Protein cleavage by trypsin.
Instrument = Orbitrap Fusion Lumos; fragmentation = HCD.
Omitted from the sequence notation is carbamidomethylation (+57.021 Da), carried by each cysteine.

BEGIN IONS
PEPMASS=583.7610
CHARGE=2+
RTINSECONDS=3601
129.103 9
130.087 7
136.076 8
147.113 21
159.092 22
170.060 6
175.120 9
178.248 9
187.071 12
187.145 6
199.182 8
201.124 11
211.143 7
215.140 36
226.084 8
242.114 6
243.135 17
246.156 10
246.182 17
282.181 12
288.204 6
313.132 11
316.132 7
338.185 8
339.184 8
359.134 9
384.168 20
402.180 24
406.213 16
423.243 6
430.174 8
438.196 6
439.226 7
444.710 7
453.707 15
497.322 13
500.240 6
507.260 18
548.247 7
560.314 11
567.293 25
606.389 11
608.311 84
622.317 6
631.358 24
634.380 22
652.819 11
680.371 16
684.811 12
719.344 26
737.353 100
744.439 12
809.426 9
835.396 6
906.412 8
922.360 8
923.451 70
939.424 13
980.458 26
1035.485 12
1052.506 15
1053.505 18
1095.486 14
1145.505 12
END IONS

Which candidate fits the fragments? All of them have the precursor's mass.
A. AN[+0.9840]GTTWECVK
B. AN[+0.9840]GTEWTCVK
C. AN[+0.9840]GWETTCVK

The answer is C.

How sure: secure, 99%
Interpreted peaks:
y_1+: 147.113
y_2+: 246.182
y_3+: 406.213
y_4+: 507.260
y_5+: 608.311
y_6+: 737.353
y_8+: 980.458
y_9+: 1095.486
y_9++: 548.247
b_2+: 187.071
b_4+: 430.174
y_1-H2O+: 129.103
y_1-NH3+: 130.087
y_6-H2O+: 719.344
y_7-NH3+: 906.412
y_7-NH3++: 453.707
b_3-H2O+: 226.084
a_4+: 402.180
internal WE: 316.132
internal N[+0.9840]GW: 359.134
Imm-W: 159.092